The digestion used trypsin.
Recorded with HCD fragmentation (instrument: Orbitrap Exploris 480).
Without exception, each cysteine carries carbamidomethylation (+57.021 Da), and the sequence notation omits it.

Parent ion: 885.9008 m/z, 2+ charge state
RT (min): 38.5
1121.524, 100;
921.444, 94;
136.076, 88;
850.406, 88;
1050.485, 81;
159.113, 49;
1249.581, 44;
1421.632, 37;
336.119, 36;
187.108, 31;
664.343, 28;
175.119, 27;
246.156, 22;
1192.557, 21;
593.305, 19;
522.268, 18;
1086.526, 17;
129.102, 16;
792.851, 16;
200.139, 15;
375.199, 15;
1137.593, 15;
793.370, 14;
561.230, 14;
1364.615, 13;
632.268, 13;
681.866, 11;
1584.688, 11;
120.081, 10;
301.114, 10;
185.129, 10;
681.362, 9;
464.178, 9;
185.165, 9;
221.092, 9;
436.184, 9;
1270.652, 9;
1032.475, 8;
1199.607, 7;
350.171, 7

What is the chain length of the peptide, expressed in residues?
Number of residues: 18.

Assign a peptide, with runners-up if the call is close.
SVYGDGAAEAGEAAFEAR, 99%

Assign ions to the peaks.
{"120.081": "Imm-F", "136.076": "Imm-Y", "159.113": "a2", "175.119": "y1", "187.108": "b2", "221.092": "YG internal", "246.156": "y2", "301.114": "GDGA internal", "336.119": "YGD internal", "350.171": "b3", "375.199": "y3", "522.268": "y4", "561.230": "b6-H2O", "593.305": "y5", "632.268": "b7-H2O", "664.343": "y6", "792.851": "y16++", "850.406": "y8", "921.444": "y9", "1032.475": "y10-H2O", "1050.485": "y10", "1121.524": "y11", "1192.557": "y12", "1249.581": "y13", "1364.615": "y14", "1421.632": "y15", "1584.688": "y16"}

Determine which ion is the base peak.
m/z 1121.524 is y11: the last 11 residues (AEAGEAAFEAR), charge 1+.

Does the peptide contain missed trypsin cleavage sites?
No, none.

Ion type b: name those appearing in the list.
b2 and b3.